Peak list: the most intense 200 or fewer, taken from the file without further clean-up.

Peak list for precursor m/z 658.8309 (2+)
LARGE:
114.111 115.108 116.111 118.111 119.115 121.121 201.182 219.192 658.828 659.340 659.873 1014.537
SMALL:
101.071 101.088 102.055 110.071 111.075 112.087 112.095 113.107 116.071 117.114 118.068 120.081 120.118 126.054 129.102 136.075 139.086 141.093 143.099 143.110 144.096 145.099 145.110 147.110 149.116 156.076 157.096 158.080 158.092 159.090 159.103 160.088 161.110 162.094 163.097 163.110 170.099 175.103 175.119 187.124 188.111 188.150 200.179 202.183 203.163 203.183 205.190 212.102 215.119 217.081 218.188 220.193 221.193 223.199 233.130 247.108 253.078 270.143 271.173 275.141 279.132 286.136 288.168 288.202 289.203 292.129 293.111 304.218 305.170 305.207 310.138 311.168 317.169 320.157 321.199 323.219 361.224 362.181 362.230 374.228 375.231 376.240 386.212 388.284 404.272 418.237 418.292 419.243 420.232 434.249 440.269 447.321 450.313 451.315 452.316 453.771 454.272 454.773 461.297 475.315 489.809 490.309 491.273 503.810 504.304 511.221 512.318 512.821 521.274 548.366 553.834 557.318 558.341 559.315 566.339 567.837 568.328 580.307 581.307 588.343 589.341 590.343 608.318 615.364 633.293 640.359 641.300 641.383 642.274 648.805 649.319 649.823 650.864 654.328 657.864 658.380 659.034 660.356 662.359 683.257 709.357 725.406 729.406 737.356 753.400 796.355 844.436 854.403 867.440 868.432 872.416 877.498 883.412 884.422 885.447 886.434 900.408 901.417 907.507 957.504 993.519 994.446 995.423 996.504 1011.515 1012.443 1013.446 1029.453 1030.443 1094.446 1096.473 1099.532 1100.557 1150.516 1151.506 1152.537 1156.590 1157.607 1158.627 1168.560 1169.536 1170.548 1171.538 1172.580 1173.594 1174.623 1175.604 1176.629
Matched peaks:
102.055  immonium E
112.087  immonium R-NH3
113.107  reporter
114.111  reporter
115.108  reporter
116.111  reporter
117.114  reporter
118.111  reporter
119.115  reporter
120.118  reporter
121.121  reporter
136.075  immonium Y
158.092  y1-NH3
175.119  y1
271.173  y2-NH3
288.202  y2
289.203  y2+i
434.249  b1
580.307  y4
581.307  y4+i
608.318  b3
649.823  parent-H2O^2
709.357  y5
737.356  b4
883.412  y7
884.422  y7+i
900.408  b5
901.417  b5+i
1029.453  b6
Candidate peptides:
- [+304.2054]-ESSEYELR [90%]
Modified residues: an iTRAQ 8-plex tag on the N-terminus; Calculated mass: 1315.6563 Da; Mass error: -6.8 ppm; Share of listed intensity explained: 41%; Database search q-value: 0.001; Organism: Penaeus vannamei; Precursor neutral mass: 1315.647 Da

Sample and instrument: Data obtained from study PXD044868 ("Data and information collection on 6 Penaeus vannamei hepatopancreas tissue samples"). This sample is of Penaeus vannamei origin. Experimental condition: material: hepatopancreas; treatment: white spot syndrome virus infection; time: 12 h post infection. The digestion used trypsin. Run on Q Exactive HF.